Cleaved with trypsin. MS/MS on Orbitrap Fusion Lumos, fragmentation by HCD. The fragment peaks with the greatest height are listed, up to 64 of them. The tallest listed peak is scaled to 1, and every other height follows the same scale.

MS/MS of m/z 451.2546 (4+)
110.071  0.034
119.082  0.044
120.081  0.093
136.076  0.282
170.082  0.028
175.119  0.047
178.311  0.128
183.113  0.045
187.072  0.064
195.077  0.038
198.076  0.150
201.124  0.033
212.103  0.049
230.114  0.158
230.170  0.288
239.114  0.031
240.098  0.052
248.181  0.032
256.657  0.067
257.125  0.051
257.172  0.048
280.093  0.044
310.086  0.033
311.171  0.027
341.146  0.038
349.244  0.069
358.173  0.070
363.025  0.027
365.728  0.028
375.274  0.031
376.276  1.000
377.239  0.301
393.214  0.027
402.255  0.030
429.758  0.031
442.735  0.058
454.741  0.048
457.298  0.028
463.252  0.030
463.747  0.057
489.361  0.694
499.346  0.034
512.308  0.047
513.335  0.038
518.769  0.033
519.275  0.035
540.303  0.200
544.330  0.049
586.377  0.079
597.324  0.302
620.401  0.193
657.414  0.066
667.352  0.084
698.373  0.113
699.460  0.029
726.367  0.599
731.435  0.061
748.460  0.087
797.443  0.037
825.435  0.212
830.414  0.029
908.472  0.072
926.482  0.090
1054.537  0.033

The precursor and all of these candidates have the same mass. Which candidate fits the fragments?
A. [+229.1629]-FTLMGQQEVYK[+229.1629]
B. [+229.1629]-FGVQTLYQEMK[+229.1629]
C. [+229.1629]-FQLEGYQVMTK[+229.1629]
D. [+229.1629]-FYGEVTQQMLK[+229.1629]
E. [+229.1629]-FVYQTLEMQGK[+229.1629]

D: [+229.1629]-FYGEVTQQMLK[+229.1629].

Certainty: firm, 99%
Fragment matches: {"376.276": "y1", "489.361": "y2", "620.401": "y3", "748.460": "y4", "377.239": "b1", "540.303": "b2", "597.324": "b3", "726.367": "b4", "825.435": "b5", "926.482": "b6", "1054.537": "b7", "731.435": "y4-NH3", "908.472": "b6-H2O", "349.244": "a1", "512.308": "a2", "698.373": "a4", "797.443": "a5", "183.113": "internal VT-H2O", "187.072": "internal GE", "201.124": "internal VT", "212.103": "internal TQ-H2O", "230.114": "internal TQ", "257.125": "internal QQ", "358.173": "internal TQQ", "120.081": "immonium F", "136.076": "immonium Y", "230.170": "cleaved tag"}